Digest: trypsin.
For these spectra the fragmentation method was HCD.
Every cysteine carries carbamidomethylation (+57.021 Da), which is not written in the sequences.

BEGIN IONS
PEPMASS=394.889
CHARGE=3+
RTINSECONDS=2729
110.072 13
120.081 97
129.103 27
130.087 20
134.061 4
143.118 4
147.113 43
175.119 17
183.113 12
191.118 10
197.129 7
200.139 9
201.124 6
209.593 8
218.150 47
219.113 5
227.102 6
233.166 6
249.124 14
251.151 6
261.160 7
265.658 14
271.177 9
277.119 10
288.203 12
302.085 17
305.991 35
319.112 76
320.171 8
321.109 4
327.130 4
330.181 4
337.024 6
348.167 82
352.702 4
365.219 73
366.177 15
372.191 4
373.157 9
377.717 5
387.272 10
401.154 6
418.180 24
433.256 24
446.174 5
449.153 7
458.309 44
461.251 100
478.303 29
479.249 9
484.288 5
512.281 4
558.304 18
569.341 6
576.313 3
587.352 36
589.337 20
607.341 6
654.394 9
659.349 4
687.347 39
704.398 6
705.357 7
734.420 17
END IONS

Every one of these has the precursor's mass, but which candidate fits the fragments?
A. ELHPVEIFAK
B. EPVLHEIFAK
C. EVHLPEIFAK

The answer is C, EVHLPEIFAK.

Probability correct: 0.99
Ions assigned: 110.072 imm(H); 120.081 imm(F); 129.103 y1-18; 130.087 y1-17; 147.113 y1; 183.113 y3^2; 191.118 int(FA-28); 200.139 y2-18; 201.124 a2; 218.150 y2; 219.113 int(FA); 227.102 int(PE); 233.166 int(IF-28); 251.151 int(HL); 261.160 int(IF); 348.167 b3-18; 352.702 y6^2; 365.219 y3; 366.177 b3; 461.251 b4-18; 478.303 y4; 558.304 b5-18; 576.313 b5; 589.337 y5-18; 607.341 y5; 687.347 b6-18; 704.398 y6; 705.357 b6